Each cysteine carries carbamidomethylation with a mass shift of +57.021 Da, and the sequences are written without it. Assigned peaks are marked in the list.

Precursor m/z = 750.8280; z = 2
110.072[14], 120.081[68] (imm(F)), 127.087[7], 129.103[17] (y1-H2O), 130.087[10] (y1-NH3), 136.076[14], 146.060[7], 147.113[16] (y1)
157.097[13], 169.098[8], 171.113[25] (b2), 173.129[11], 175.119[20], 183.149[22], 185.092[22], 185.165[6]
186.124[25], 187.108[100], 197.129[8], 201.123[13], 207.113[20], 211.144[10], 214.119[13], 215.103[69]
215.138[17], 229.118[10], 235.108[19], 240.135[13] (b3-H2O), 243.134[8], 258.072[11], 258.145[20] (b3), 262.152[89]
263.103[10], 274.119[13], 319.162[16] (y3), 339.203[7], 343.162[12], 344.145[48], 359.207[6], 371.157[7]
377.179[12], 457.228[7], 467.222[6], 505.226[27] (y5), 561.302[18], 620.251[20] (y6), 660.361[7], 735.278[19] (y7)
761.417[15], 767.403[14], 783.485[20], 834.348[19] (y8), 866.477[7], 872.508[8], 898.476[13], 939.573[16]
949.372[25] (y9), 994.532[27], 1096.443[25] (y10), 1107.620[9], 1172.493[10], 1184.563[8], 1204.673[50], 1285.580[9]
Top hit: IGSFFDVDDGEGDK, very high
Elemental formula: C65H93N15O26; Monoisotopic mass: 1499.6416 Da; Cleavages seen: 10 of 13; Protein match: Nucleolar protein 14 homolog (LOC118270217, A0A9R0D6I3); Protein positions: 545-558; Taxon: Spodoptera frugiperda

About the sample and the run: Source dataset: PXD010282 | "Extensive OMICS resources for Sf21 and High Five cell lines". The study covers Spodoptera frugiperda and Trichoplusia ni. The sample: strain: Sf21; material: cells; extract: tryptic peptides, high pH reversed-phase prefractionated; method: MaxQuant Andromeda peak list, HCD FTMS. The digesting enzyme was trypsin. Fragments with a clear isotope pattern were recalculated as singly charged ions.